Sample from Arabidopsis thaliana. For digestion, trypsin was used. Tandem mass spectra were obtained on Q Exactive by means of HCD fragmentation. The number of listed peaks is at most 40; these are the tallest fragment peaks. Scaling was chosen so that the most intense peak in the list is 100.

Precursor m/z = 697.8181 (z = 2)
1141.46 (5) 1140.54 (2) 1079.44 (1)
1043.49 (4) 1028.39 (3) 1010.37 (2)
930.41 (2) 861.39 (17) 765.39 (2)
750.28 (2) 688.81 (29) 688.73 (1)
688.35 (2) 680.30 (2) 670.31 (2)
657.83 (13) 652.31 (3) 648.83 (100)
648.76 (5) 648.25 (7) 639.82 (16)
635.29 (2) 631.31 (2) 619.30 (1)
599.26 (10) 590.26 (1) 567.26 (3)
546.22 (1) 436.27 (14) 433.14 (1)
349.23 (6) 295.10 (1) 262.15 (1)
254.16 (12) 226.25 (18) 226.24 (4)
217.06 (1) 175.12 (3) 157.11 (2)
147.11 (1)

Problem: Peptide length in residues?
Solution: Its length is 12 residues.

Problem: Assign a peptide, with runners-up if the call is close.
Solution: RPLS[Phospho]PESMAGNR, near certain

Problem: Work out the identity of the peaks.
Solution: 648.83 = precursor-H3PO4^2+ | 688.81 = precursor-H2O^2+ | 861.39 = y8 | 436.27 = b4-H3PO4 | 254.16 = b2 | 349.23 = b3-H2O | 1141.46 = y10 | 1043.49 = y10-H3PO4 | 1028.39 = y9 | 175.12 = y1 | 930.41 = y9-H3PO4 | 635.29 = y6 | 1140.54 = y11-H3PO4 | 157.11 = y1-H2O | 1010.37 = y9-H2O

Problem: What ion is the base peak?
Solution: m/z 648.83 = precursor-H3PO4^2+; the whole peptide after loss of phosphoric acid.

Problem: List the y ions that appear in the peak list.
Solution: y1, y6, y8, y9 and y10.

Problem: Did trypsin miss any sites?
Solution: The peptide contains none.